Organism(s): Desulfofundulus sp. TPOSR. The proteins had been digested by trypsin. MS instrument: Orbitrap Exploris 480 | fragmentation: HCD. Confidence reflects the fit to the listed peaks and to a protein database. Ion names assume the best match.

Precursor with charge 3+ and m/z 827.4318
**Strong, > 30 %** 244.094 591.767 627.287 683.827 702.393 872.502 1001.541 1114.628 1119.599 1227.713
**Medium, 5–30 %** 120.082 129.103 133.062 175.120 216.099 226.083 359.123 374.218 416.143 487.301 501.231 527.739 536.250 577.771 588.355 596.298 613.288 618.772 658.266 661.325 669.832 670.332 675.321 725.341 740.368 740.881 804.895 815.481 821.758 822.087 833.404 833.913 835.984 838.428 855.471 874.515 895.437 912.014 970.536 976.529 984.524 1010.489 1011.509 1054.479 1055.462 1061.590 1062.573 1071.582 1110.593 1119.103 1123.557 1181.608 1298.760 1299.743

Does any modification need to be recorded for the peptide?
No, nothing to report.

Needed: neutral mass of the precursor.
A neutral mass of 2479.274 Da follows from (m/z − 1.00728) × 3.

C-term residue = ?
It is arginine (R).

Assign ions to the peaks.
175.12  y1 +R
374.22  y3 +AQ
487.30  y4 +L
588.36  y5 +T
702.39  y6 +N
815.48  y7 +L
872.50  y8 +G
1001.54  y9 +E
1114.63  y10 +I
1227.71  y11 +I
1298.76  y12 +A
912.01  y16²⁺
976.53  y17²⁺ +E
1061.59  y19²⁺ +GL
1119.10  y20²⁺ +D
244.09  b2 +NE
359.12  b3 +D
416.14  b4 +G
658.27  b6 +LE
1054.48  b9 +KMH
527.74  b9²⁺
591.77  b10²⁺ +Q
627.29  b11²⁺ +A
683.83  b12²⁺ +I
740.37  b13²⁺ +I
804.90  b14²⁺ +E
833.40  b15²⁺ +G
855.47  y8-NH3
984.52  y9-NH3
1110.59  y20-NH3²⁺
226.08  b2-H2O
618.77  b11-NH3²⁺
675.32  b12-NH3²⁺
216.10  a2
821.76  prec-NH3³⁺
822.09  prec-NH3³⁺ 13C
833.91  b15²⁺ 13C
1119.60  y20²⁺ 13C

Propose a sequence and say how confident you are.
{"NEDGLEKMHQAIIEGLNTLAQR": 0.99}